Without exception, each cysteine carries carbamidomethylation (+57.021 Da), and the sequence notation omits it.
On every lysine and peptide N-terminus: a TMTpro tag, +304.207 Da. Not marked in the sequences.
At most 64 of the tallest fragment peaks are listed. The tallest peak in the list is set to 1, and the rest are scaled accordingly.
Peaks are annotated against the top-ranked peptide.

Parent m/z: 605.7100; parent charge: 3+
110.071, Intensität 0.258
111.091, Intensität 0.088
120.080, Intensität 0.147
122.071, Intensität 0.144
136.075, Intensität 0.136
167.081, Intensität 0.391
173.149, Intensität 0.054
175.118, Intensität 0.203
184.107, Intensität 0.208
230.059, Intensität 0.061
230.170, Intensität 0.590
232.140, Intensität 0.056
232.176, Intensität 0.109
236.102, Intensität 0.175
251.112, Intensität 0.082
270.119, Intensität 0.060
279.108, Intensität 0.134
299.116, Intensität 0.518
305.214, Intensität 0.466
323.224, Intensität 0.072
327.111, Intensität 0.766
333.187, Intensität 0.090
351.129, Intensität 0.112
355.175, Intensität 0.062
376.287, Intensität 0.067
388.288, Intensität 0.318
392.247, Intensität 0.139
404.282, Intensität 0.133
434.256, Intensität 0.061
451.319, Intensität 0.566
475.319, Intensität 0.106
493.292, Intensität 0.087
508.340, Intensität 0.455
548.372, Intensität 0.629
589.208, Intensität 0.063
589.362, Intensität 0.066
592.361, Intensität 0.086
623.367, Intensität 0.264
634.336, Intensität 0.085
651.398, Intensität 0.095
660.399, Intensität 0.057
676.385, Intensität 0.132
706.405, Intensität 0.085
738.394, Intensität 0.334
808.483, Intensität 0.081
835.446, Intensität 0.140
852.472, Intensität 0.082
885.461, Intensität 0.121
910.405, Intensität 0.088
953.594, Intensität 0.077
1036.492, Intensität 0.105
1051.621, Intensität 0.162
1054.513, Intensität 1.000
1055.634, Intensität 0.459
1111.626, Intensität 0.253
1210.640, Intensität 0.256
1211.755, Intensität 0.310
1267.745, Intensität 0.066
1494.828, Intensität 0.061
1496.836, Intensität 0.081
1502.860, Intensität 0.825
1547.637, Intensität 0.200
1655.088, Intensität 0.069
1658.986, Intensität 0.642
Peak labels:
mz,ion
451.319,y1 +K
548.372,y2 +P
392.247,b1 +S
493.292,b2 +T
592.361,b3 +V
706.405,b4 +N
835.446,b5 +E
1267.745,b6 +K
305.214,intact tag
Top hit: STVNEKPK [probable]
Modifications: only the fixed ones
Monoisotopic mass: 1814.1083 Da
Precursor error: -0.1 ppm
Bond coverage: 7 of 7
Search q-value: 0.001
Protein's organism: Mus musculus
Observed mass: 1814.108 Da
Order taken from the database: none

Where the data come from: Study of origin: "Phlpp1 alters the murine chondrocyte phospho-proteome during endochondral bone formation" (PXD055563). This sample is of Mus musculus origin. Experimental condition: material: chondrocytes; extract: total protein (unenriched); fraction: 11. Proteolysis: trypsin. The peptides were measured on Orbitrap Fusion Lumos.